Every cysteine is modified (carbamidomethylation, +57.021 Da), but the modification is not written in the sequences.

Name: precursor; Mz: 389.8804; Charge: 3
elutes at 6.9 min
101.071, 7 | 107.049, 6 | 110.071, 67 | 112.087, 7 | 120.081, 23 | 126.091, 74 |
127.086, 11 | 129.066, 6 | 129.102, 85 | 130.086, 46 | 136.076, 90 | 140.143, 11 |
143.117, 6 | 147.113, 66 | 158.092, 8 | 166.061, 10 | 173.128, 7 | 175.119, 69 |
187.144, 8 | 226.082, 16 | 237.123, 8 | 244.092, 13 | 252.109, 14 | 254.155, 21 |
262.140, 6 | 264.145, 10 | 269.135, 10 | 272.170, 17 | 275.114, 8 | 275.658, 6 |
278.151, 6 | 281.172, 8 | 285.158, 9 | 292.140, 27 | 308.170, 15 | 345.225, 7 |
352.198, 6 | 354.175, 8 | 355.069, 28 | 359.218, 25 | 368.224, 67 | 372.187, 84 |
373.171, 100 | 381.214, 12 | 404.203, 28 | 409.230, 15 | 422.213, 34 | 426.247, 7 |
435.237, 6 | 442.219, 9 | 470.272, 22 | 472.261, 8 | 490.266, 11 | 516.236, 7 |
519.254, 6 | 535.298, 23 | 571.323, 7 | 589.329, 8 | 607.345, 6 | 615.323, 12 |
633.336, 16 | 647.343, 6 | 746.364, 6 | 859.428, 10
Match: HNK[Acetyl]IYTPPR
Assignment confidence: 99%
Also possible: none
Modifications: acetylation on K3
Calculated monoisotopic mass: 1166.6196 Da
Error: -0.2 ppm
Matched intensity: 36%
Bonds covered: 6 of 8
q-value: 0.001
Protein match: Iron-sulphur-binding reductase (SCO3673, Q9X8V5)
Location: 632-640
Observed mass: 1166.619 Da
Fragment ions:
y1 175.119
y2 272.170
y4 470.272
y5 633.336
b2 252.109
b3 422.213
b4 535.298
y1-NH3 158.092
y3-NH3 352.198
y5-H2O 615.323
b3-H2O 404.203
immonium H 110.071
immonium R-NH3 112.087
immonium K(ac)-NH3 126.091
immonium Y 136.076
immonium K(ac) 143.117

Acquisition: The analysed material came from Streptomyces coelicolor. Recorded for this sample: strain: M145; material: mycelium cells; medium: TSB with 50 mM glucose; time: log phase, 2 days. For digestion, trypsin was used. The spectra come from Q Exactive HF-X, and fragmentation was by HCD.